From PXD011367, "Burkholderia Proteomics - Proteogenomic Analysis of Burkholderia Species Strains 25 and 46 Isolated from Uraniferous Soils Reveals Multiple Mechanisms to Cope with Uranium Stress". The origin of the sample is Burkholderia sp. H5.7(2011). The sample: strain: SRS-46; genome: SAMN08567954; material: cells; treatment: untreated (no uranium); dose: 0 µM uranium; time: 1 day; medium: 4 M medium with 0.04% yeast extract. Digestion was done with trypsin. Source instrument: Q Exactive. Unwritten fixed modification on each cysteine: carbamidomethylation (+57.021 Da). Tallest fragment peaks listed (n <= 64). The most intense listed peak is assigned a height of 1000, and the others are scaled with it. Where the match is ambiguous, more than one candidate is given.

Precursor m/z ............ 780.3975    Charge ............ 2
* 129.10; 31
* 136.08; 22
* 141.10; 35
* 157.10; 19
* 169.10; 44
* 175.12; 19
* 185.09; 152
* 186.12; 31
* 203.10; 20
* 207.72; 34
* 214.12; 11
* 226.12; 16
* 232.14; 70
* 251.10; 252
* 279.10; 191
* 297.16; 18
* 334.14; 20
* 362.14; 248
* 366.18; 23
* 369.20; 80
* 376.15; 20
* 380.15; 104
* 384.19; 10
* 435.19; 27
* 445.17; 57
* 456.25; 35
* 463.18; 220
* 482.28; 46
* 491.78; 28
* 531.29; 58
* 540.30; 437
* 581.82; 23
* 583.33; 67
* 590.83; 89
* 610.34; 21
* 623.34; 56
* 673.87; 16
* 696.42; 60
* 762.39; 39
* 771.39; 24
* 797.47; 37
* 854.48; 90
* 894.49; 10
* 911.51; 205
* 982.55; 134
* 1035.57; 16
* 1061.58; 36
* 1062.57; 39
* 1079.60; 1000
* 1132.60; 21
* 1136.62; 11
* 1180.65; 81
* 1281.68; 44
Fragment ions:
- y1, 175.12
- y2, 232.14
- y3, 369.20
- y4, 482.28
- y5, 583.33
- y6, 696.42
- y7, 797.47
- y8, 854.48
- y9, 911.51
- y9^2, 456.25
- y10, 982.55
- y10^2, 491.78
- y11, 1079.60
- y11^2, 540.30
- y12, 1180.65
- y12^2, 590.83
- b2, 279.10
- b3, 380.15
- y9-NH3, 894.49
- y11-H2O, 1061.58
- y11-NH3, 1062.57
- y11-H2O^2, 531.29
- y12-H2O^2, 581.82
- b3-H2O, 362.14
- b4-H2O, 463.18
- a2, 251.10
- prec-H2O^2, 771.39
- internal PA-CO, 141.10
- internal PA, 169.10
- internal TT-H2O, 185.09
- internal TT, 203.10
- internal PAG, 226.12
- internal PAGGT, 384.19
- Imm-Y, 136.08
Top hit: DYTTPAGGTLTLHGR
Match confidence: high, 99%
Also possible: nothing close
Molecular formula: C67H106N20O23
Theoretical neutral mass: 1558.7740 Da
Matched intensity: 89%
Bonds covered: 13 of 14
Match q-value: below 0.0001
Stretches of unproven order: D1-Y2